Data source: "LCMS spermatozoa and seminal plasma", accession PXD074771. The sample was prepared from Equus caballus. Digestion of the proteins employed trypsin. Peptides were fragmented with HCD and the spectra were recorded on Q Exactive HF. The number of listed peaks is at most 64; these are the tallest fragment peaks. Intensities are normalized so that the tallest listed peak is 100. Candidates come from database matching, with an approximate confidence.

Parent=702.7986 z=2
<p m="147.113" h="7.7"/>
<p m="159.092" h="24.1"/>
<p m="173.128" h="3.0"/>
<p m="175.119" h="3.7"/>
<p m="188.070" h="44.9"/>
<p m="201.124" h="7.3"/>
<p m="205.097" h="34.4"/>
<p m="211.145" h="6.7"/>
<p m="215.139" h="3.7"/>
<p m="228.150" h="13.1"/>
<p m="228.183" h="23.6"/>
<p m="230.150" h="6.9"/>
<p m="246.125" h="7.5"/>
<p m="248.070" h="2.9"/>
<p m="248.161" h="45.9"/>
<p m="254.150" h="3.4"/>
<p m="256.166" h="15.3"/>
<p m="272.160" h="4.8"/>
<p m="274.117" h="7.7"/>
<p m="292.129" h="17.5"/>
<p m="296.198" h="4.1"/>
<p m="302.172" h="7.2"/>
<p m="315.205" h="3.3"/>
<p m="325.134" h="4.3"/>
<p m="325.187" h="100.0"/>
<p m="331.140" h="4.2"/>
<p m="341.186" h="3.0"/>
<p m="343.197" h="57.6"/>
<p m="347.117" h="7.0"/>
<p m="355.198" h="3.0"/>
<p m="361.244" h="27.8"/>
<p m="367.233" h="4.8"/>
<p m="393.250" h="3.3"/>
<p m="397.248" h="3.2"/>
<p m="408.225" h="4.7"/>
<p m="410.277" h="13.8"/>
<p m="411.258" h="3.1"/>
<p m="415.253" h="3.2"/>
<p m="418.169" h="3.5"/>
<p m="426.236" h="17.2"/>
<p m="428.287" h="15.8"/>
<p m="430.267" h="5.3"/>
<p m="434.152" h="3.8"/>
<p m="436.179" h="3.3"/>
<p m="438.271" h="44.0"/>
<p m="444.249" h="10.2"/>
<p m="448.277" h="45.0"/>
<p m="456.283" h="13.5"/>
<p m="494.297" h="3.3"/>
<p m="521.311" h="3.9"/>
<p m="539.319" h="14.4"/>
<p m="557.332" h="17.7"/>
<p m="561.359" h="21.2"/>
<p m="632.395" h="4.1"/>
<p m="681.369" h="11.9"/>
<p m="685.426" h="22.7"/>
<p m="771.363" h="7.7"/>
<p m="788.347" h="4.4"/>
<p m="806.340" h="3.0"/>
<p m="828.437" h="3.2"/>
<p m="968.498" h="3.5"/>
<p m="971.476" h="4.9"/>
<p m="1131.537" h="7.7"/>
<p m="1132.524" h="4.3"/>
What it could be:
  WC(+57.02)SLTGTYSGSW (probable, 85%)
Modified residues: carbamidomethylation on C2
Monoisotopic mass: 1403.5816 Da
Explained intensity: 13%
Termini: one end was not made by the enzyme
Order taken from the database: W1-C2, L4-T7, S9-G10
Peaks accounted for: 159.092 -> immonium W, 205.097 -> y1, 274.117 -> y2-H2O, 292.129 -> y2, 331.140 -> y3-H2O, 347.117 -> b2, 418.169 -> y4-H2O, 434.152 -> b3, 436.179 -> y4, 788.347 -> b7-H2O, 806.340 -> b7